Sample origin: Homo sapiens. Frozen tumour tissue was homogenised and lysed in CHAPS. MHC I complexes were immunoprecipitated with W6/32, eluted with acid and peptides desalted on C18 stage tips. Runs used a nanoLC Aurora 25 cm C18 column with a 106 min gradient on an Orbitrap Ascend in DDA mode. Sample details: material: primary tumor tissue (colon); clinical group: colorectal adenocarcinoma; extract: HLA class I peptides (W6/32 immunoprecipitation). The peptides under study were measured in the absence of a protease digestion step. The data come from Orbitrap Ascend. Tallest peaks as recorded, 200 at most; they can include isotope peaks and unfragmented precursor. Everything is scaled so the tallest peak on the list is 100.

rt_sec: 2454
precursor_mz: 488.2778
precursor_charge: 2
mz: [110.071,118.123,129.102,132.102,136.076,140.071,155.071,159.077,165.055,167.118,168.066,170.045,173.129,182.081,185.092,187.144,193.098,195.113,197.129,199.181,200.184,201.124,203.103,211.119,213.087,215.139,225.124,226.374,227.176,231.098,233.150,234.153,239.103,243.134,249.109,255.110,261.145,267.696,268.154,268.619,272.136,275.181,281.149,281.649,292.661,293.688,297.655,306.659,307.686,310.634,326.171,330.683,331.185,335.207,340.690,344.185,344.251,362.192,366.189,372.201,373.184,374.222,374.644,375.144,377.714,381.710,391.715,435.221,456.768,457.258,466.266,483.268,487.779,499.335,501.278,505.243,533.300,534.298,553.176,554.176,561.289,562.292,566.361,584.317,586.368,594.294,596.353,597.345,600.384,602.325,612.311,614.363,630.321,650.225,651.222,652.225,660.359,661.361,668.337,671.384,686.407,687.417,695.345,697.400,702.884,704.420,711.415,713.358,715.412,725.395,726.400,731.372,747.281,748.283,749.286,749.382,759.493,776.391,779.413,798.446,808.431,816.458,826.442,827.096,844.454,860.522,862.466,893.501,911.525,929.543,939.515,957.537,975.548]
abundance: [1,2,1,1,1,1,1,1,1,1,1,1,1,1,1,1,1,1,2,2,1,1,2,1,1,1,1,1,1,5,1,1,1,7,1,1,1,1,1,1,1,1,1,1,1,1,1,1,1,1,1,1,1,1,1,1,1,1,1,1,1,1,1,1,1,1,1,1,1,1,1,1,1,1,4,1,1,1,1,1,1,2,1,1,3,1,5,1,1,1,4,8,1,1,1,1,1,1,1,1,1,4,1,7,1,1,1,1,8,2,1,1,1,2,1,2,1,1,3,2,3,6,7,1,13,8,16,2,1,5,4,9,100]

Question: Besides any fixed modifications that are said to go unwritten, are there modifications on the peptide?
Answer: Nope.

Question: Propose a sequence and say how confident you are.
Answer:
- DRTKITEL (fairly high, 95%)

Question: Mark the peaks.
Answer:
mz,ion
132.102,y1
261.145,y2
362.192,y3
704.420,y6
860.522,y7
272.136,b2
373.184,b3
501.278,b4
614.363,b5
307.686,b5^2+
715.412,b6
844.454,b7
243.134,y2-18
344.185,y3-18
686.407,y6-18
255.110,b2-17
483.268,b4-18
596.353,b5-18
697.400,b6-18
826.442,b7-18
586.368,a5
687.417,a6
816.458,a7
975.548,precursor
499.335,internal RTKI

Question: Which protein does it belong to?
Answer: Cohesin subunit SA-2 (STAG2, Q8N3U4), residues 559 to 566.

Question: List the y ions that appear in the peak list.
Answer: y1, y2, y3, y6 and y7.

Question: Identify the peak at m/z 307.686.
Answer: m/z: 307.686 | Ion: b5^2+ | Description: the first 5 residues (DRTKI), charge 2+